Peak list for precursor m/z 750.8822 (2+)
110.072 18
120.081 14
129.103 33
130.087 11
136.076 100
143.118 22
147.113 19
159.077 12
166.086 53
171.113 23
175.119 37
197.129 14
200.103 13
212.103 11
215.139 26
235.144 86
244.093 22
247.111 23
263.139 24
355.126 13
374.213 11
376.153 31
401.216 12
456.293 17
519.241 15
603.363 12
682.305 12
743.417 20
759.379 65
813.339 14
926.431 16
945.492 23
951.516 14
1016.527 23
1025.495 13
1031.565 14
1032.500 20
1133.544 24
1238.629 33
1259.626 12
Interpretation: YVSAESALEEFKK
Certainty: probable, 90%
Other possibilities: -
PTMs: none
Matched intensity: 36%
Observed mass: 1499.750 Da
Ions assigned: [(147.113, "y1"), (951.516, "y8"), (1238.629, "y11"), (263.139, "b2"), (129.103, "y1-H2O"), (130.087, "y1-NH3"), (235.144, "a2"), (519.241, "LEEF internal"), (120.081, "imm. F"), (136.076, "imm. Y")]

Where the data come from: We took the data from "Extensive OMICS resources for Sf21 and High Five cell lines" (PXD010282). The study's record names Spodoptera frugiperda and Trichoplusia ni. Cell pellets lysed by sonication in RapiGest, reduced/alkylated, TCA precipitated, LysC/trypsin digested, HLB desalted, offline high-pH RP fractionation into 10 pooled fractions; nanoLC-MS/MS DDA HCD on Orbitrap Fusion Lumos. The sample: strain: Sf21; material: cells; extract: tryptic peptides, high pH reversed-phase prefractionated; method: MaxQuant Andromeda peak list, HCD FTMS. Peptides were produced with trypsin as the protease. Charge deconvolution was applied to those fragments whose charge was readable.